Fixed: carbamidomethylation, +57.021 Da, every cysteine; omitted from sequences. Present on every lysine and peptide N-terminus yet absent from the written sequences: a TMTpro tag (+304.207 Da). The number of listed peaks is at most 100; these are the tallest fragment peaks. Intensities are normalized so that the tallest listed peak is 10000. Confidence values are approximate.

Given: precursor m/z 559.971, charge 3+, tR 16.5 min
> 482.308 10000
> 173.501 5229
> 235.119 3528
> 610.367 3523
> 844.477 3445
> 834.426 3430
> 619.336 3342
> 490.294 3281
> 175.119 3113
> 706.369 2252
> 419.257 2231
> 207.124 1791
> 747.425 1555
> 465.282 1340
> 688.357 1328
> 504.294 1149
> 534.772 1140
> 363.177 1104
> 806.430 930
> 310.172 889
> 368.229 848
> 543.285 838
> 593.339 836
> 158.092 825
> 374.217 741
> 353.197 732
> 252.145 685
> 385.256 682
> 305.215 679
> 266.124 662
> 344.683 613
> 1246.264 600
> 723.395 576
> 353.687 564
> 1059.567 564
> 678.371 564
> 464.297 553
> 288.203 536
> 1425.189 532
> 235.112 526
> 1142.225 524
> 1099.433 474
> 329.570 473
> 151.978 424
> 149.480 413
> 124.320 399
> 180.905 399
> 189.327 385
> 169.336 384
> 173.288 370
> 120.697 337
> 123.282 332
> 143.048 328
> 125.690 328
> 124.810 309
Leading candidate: NAESQPHQPPLR
Chance of being right: 0.99
Next best: none
PTMs: only the fixed ones; Explained intensity: 74%; Bond coverage: 11 of 11; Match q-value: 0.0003; Protein: Regulating synaptic membrane exocytosis 1 (Rims1, A0ABK0LJI6); Protein positions: 72-83; Observed mass: 1676.891 Da
Peak annotations:
y4: 482.308
int PH: 235.119
y5: 610.367
y7: 844.477
b5: 834.426
b3: 619.336
b2: 490.294
y1: 175.119
b4: 706.369
b1: 419.257
int PH-CO: 207.124
y6: 747.425
y4-NH3: 465.282
b4-H2O: 688.357
b7²⁺: 534.772
int QPH: 363.177
a5: 806.430
y3-NH3: 368.229
y5-NH3: 593.339
y1-NH3: 158.092
y6²⁺: 374.217
y3: 385.256
intact tag: 305.215
int HQ: 266.124
y9: 1059.567
a4: 678.371
y4-H2O: 464.297
y2: 288.203

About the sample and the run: The sample analysed here came from Rattus norvegicus. Recorded for this sample: material: whole brain. Digest: trypsin. Fragmentation was carried out by HCD, with Orbitrap Fusion as the instrument.